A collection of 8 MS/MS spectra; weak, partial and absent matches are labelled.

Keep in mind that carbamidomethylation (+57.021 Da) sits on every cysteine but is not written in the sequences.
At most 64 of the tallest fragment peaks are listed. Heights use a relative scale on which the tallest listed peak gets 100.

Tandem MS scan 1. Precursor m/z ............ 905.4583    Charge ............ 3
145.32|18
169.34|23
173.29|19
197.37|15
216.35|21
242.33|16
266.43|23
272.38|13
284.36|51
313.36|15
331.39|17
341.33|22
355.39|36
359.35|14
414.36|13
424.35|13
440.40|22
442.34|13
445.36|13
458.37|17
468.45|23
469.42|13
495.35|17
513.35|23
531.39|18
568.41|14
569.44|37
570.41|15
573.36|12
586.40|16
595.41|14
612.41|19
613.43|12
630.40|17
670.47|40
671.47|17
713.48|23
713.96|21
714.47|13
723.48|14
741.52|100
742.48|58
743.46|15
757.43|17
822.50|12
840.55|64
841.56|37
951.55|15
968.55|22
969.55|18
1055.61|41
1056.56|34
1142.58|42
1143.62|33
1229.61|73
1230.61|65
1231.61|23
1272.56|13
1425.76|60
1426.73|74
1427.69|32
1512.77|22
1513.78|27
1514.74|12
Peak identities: {"173.29": "b2", "284.36": "y2", "355.39": "y3", "468.45": "y4", "513.35": "b6-18", "531.39": "b6", "569.44": "y5", "570.41": "y5 M+1", "612.41": "b7-18", "630.40": "b7", "670.47": "y6", "671.47": "y6 M+1", "713.48": "y14^2+", "723.48": "y7-18", "741.52": "y7", "742.48": "y7 M+1", "822.50": "y8-18", "840.55": "y8", "841.56": "y8 M+1", "951.55": "y9-17", "968.55": "y9", "1055.61": "y10", "1056.56": "y10 M+1", "1142.58": "y11", "1143.62": "y11 M+1", "1229.61": "y12", "1230.61": "y12 M+1", "1425.76": "y14", "1512.77": "y15"}
Top hit: ATSN(deam)GVVNTTQQSPVSSSQVATTIAHK (0.95)
Bond coverage: 16 of 26
Taxon: Trichodesmium erythraeum
Order not shown by the fragments: A1-T2, S3-V6, N8-Q12, P14-V15, H26-K27

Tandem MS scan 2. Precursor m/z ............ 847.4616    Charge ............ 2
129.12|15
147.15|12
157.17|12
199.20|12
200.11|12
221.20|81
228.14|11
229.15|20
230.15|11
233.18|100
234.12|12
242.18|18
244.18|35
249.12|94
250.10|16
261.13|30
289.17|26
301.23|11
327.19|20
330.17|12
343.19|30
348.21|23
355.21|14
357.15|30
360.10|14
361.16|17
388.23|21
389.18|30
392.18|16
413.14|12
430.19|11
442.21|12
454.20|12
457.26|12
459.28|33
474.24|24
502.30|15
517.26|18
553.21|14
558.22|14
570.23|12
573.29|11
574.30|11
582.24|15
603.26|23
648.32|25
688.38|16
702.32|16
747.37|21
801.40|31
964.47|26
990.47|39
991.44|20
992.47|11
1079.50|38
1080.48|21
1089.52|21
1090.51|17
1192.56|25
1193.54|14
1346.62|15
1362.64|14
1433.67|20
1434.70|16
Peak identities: {"129.12": "y1-18", "147.15": "y1", "233.18": "a2", "244.18": "y2", "261.13": "b2", "355.21": "y3-17", "361.16": "a4", "389.18": "b4", "442.21": "y4-17", "459.28": "y4", "474.24": "a5", "502.30": "b5", "574.30": "y5", "688.38": "y6", "801.40": "y7", "964.47": "y8", "1079.50": "y9", "1080.48": "y9 M+1", "1192.56": "y10", "1193.54": "y10 M+1", "1362.64": "y12", "1433.67": "y13 or b13-17"}
Top hit: FIAGLLDYLNN(deam)SKPK (0.80); or FIAGLLDYLN(deam)NSKPK (0.20)
Taxon: Trichodesmium erythraeum

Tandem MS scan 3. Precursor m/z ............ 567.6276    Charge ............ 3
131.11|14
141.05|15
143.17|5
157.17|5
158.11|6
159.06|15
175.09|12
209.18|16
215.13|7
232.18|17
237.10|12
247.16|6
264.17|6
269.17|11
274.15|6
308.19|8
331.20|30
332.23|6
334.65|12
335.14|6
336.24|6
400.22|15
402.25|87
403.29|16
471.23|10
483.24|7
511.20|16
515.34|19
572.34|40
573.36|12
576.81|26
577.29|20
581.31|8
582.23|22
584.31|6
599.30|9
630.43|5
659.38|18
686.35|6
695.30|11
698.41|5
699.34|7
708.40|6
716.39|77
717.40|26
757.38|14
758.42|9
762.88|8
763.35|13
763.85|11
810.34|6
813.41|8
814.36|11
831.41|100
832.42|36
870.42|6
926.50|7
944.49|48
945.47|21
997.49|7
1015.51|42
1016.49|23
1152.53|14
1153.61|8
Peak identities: {"131.11": "a2", "141.05": "b2-18", "158.11": "y1-17", "159.06": "b2", "175.09": "y1", "215.13": "y2-17", "232.18": "y2", "269.17": "b3-18", "331.20": "y3", "402.25": "y4", "403.29": "y4 M+1", "515.34": "y5", "572.34": "y6", "573.36": "y6 M+1", "576.81": "y12^2+", "659.38": "y7", "686.35": "b6", "698.41": "y8-18", "716.39": "y8", "717.40": "y8 M+1", "757.38": "b7", "758.42": "b7 M+1", "762.88": "y15-18^2+", "763.85": "b16^2+", "813.41": "y9-18 or y16-18^2+", "831.41": "y9", "832.42": "y9 M+1", "870.42": "b8", "926.50": "y10-18", "944.49": "y10", "945.47": "y10 M+1", "997.49": "y11-18", "1015.51": "y11", "1016.49": "y11 M+1", "1152.53": "y12", "1153.61": "y12 M+1"}
Top hit: GTQYVHALN(deam)GSGLAVGR (0.99)
Bond coverage: 13 of 16
Taxon: Trichodesmium erythraeum
Order not shown by the fragments: G1-T2, Q3-V5

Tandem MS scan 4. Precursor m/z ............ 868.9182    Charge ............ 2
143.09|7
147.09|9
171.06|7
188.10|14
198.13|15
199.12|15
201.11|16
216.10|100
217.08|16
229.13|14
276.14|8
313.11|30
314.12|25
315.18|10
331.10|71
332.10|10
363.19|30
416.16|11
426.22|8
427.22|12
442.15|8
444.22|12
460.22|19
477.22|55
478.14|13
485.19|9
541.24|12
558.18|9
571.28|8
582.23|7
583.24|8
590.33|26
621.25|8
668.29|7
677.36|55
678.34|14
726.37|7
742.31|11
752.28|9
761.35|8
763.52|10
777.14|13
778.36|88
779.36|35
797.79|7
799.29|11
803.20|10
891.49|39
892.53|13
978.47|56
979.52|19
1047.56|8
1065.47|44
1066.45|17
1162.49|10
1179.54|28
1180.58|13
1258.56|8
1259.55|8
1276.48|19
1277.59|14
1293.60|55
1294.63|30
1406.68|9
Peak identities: {"147.09": "y1", "188.10": "a2", "198.13": "b2-18", "216.10": "b2", "276.14": "y2", "313.11": "b3-18", "331.10": "b3", "363.19": "y3", "416.16": "a4", "426.22": "b4-18", "427.22": "b4-17", "444.22": "b4", "460.22": "y4-17", "477.22": "y4", "478.14": "y4 M+1", "541.24": "b5-17", "558.18": "b5", "590.33": "y5", "677.36": "y6", "678.34": "y6 M+1", "742.31": "b7-17", "778.36": "y7", "779.36": "y7 M+1", "891.49": "y8", "892.53": "y8 M+1", "978.47": "y9", "979.52": "y9 M+1", "1047.56": "y10-18", "1065.47": "y10", "1066.45": "y10 M+1", "1162.49": "y11-17", "1179.54": "y11", "1180.58": "y11 M+1", "1293.60": "y12", "1294.63": "y12 M+1", "1406.68": "y13"}
Top hit: NTDINNSSLTSINSEK (0.99)
Bond coverage: 14 of 15
Taxon: Trichodesmium erythraeum
Order not shown by the fragments: N1-T2

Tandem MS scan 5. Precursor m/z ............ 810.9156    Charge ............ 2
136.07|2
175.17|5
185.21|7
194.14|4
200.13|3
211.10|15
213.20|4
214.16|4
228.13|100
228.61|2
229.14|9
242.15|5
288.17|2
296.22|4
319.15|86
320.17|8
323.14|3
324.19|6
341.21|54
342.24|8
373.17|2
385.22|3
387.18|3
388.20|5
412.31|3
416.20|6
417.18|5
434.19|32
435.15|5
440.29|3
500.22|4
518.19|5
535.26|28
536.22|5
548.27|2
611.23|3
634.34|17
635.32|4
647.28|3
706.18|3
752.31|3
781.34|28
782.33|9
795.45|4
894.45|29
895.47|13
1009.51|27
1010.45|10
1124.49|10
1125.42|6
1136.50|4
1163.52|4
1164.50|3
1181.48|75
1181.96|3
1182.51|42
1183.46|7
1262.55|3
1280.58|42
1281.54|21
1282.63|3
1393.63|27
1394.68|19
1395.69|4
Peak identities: {"175.17": "y1", "200.13": "a2", "211.10": "b2-17", "228.13": "b2", "319.15": "y3", "323.14": "b3-18", "324.19": "b3-17", "341.21": "b3", "412.31": "a4", "416.20": "y4-18", "434.19": "y4", "435.15": "y4 M+1", "440.29": "b4", "518.19": "y5-17", "535.26": "y5", "536.22": "y5 M+1", "634.34": "y6", "635.32": "y6 M+1", "781.34": "y7", "782.33": "y7 M+1", "894.45": "y8", "895.47": "y8 M+1", "1009.51": "y9", "1010.45": "y9 M+1", "1124.49": "y10", "1125.42": "y10 M+1", "1163.52": "y11-18", "1181.48": "y11", "1262.55": "y12-18", "1280.58": "y12", "1281.54": "y12 M+1", "1393.63": "y13", "1394.68": "y13 M+1"}
Top hit: VQLVGDDLFVTN(deam)GSR (0.90)
Bond coverage: 12 of 14
Taxon: Trichodesmium erythraeum
Order not shown by the fragments: V1-Q2, G13-S14

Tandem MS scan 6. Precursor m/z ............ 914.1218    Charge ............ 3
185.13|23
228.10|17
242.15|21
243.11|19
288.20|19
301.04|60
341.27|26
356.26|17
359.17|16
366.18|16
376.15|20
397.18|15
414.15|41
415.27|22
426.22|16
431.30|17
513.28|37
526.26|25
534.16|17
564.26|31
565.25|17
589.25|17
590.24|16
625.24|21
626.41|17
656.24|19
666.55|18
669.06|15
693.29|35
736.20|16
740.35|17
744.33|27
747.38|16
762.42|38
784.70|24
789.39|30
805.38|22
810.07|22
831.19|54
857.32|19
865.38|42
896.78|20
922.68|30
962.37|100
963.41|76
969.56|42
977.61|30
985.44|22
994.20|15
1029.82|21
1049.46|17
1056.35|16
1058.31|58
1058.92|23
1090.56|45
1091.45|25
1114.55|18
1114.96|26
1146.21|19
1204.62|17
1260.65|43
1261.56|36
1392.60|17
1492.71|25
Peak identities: {"288.20": "y2", "301.04": "b3", "397.18": "b4-17", "414.15": "b4", "513.28": "b5", "564.26": "y4", "625.24": "b12^2+", "693.29": "y5", "865.38": "y7", "962.37": "y8", "963.41": "y8 M+1", "994.20": "y17^2+", "1029.82": "y18^2+", "1058.31": "y19^2+", "1090.56": "y9", "1091.45": "y9 M+1", "1114.96": "y20^2+", "1260.65": "y11", "1261.56": "y11 M+1", "1492.71": "y13"}
Top hit: N(deam)GQIVIGATYTETMGLKPGDEFEIR (0.90)
Bond coverage: 14 of 24
Taxon: Trichodesmium erythraeum
Order not shown by the fragments: N1-Q3, T9-E12, T13-M14, G15-L16, G19-D20, F22-E23, I24-R25

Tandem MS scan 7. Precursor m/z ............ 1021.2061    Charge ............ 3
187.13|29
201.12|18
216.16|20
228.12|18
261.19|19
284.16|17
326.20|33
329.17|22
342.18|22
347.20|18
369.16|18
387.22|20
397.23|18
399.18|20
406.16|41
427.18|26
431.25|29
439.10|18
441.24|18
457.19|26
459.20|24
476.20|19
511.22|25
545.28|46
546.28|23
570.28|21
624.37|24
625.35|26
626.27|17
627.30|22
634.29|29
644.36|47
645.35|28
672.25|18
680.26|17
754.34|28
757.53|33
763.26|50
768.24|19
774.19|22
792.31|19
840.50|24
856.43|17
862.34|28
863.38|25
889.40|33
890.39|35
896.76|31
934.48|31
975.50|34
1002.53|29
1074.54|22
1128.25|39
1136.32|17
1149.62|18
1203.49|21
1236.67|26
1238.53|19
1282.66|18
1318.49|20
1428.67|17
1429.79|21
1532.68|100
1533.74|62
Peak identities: {"216.16": "b2", "261.19": "y2", "431.25": "y4", "545.28": "y5", "627.30": "y6-17", "644.36": "y6", "672.25": "b6", "757.53": "y7", "768.24": "b15^2+", "840.50": "b8", "856.43": "y8 or y16^2+", "1236.67": "b12", "1282.66": "y12-17", "1428.67": "y13"}
Top hit: SKPVEMPAPEGINIAVENNTNVIVNGINK (0.90)
Bond coverage: 11 of 28
Taxon: Trichodesmium erythraeum
Order not shown by the fragments: S1-K2, P3-M6, P7-A8, P9-I12, N13-A15, E17-V22, G26-I27, N28-K29

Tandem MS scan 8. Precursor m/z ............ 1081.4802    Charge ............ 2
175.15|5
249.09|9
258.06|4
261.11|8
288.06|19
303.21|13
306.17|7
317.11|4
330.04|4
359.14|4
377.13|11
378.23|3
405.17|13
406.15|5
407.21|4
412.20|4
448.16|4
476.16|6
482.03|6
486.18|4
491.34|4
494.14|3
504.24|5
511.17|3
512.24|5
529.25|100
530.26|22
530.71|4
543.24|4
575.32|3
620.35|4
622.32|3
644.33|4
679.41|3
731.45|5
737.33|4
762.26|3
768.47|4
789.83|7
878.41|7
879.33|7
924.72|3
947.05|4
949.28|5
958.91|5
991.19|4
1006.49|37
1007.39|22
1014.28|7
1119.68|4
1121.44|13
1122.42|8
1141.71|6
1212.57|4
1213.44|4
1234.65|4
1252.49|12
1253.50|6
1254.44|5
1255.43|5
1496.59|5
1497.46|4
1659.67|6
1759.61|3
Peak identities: {"175.15": "y1", "249.09": "b2", "288.06": "b3-18", "303.21": "y2", "306.17": "b3", "377.13": "a4", "405.17": "b4", "406.15": "b4 M+1", "486.18": "b5-18", "504.24": "b5", "511.17": "y4-18", "512.24": "y4-17", "529.25": "y4", "530.26": "y4 M+1", "644.33": "y5", "731.45": "y6", "878.41": "y7", "949.28": "y8", "1006.49": "y9", "1007.39": "y9 M+1", "1121.44": "y10", "1122.42": "y10 M+1", "1213.44": "b11", "1234.65": "y11-18", "1252.49": "y11", "1253.50": "y11 M+1"}
Top hit: FTGVVYNEMN(deam)GAFSDPEQR (0.98)
Bond coverage: 14 of 18
Taxon: Trichodesmium erythraeum
Order not shown by the fragments: F1-T2, Y6-E8, P16-E17

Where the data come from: The sample is from Trichodesmium erythraeum IMS101. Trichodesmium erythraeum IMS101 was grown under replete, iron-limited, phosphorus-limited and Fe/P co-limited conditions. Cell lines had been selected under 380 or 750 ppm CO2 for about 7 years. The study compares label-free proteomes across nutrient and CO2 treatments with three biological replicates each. Recorded for this sample: strain: IMS101. The protease used was trypsin. Instrument for these spectra: Orbitrap Fusion. Fragment masses are of low resolution, good to about 0.5 m/z.